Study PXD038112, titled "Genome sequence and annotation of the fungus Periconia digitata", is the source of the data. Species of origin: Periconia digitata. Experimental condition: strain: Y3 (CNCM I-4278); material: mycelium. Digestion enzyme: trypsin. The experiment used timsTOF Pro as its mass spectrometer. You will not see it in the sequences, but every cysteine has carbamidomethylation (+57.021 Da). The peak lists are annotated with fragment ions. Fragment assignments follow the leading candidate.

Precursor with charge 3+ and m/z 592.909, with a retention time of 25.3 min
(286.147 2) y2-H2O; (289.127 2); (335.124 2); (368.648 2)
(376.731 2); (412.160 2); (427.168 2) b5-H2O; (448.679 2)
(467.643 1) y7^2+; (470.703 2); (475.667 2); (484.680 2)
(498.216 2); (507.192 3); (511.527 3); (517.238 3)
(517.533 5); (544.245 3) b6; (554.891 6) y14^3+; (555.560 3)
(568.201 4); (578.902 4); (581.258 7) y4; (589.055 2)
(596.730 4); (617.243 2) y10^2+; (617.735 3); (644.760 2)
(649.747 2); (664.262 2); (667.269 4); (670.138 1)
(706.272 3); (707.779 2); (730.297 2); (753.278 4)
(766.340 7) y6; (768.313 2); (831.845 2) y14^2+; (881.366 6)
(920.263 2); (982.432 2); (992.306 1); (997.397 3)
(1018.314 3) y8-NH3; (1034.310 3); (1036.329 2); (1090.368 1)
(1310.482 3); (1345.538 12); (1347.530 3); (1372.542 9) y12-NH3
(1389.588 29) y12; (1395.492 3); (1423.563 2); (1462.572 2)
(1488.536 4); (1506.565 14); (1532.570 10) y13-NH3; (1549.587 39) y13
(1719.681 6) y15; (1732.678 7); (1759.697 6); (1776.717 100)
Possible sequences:
1) GGICGVVVTDANYNER and an iron(III) ion in place of three protons (+52.911 Da), position not fixed by the fragments (probable)
Protein: Uncharacterized protein (PDIGIT_LOCUS13697, A0A9W4XQG9)